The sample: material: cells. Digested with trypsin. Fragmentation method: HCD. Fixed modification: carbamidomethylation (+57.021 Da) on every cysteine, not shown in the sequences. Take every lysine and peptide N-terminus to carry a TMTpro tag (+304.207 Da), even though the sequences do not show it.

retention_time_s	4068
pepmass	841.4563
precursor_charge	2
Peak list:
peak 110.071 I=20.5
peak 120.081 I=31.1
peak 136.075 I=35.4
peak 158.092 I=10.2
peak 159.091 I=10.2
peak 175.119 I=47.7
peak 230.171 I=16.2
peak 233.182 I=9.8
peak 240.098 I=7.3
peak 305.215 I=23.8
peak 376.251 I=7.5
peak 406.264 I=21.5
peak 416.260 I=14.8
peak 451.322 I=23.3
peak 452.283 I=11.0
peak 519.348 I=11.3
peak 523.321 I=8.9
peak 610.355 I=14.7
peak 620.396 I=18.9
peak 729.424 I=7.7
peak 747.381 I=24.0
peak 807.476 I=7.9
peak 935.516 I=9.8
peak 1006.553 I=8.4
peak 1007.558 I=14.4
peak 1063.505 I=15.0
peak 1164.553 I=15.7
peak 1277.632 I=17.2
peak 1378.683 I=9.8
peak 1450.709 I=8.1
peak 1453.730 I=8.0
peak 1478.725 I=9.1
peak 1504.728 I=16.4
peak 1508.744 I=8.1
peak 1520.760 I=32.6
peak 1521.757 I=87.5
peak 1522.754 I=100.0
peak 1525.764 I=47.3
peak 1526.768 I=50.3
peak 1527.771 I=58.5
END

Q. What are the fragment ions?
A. y1 175.12, y6 747.38, tag ion 305.22, b1 406.26, b3 620.40, y3 416.26, b2 519.35, y1-NH3 158.09, imm(W) 159.09, b5 935.52, b6 1006.55

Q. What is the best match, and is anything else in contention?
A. TLTWEAMEQIR
Posterior probability: 90%
Other contenders: none

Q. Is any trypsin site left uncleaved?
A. It has none.

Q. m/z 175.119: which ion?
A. It is y1 at m/z 175.119: the last residue (R), charge 1+.

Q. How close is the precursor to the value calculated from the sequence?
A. The error is +9.0 ppm, given a calculated m/z of 841.4488.